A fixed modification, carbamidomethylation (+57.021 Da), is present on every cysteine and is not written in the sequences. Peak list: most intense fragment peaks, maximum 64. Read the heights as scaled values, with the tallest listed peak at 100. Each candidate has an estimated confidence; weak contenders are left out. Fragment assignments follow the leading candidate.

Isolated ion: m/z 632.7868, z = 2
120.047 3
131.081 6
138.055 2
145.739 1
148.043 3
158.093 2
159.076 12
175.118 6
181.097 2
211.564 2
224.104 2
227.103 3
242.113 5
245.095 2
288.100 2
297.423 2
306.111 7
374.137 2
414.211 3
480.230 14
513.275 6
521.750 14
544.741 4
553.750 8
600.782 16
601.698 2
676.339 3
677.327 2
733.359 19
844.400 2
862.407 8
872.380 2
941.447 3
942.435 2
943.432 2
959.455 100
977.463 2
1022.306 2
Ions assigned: a2 (131.081), y1-NH3 (158.093), b2 (159.076), y1 (175.118), int(PE) (227.103), b3-CH4SO (242.113), int(M[Oxidation]P) (245.095), b3-H2O (288.100), b3 (306.111), int(M[Oxidation]PE) (374.137), y3 (414.211), y8^2 (480.230), y4 (513.275), y9-CH4SO^2 (521.750), y9-H2O^2 (544.741), y9^2 (553.750), parent-CH4SO^2 (600.782), y5 (676.339), y6 (733.359), y7-H2O (844.400), y7 (862.407), y8-H2O (941.447), y8-NH3 (942.435), y8-NH3 M+1 (943.432), y8 (959.455)
Putative IDs:
- SAM[Oxidation]PEGYVQE[Dehydrated]R, probability 0.85
Modified residues: oxidation on M3 and dehydration on E10
Elemental formula: C53H81N15O19S
Precursor mass error: +2.9 ppm
Explained intensity: 90%
Bonds covered: 8 of 10
Observed mass: 1263.559 Da

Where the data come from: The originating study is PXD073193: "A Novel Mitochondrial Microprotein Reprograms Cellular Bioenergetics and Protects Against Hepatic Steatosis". Source organism: Homo sapiens. Sample details: extract: immunoprecipitate, in-gel tryptic digest. Protease: trypsin. Measured on Orbitrap Exploris 480 (HCD).